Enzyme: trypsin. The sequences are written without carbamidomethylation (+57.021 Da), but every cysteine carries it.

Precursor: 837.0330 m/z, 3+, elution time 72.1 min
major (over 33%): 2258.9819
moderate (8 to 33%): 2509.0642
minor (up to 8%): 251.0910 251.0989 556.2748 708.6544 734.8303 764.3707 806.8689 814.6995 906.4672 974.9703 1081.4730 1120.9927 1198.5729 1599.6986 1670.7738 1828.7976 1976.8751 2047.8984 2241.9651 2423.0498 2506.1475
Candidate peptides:
* SYPDAFTDLKDM(+15.99)DINWDDFGK, probability 60%
Precursor neutral mass: 2508.077 Da
Labelled peaks:
b2: 251.10
y13^2: 806.87
y18^2: 1081.47
y19-H2O^2: 1120.99
y15: 1828.80
y19-NH3: 2241.97
y19: 2258.98
p: 2509.06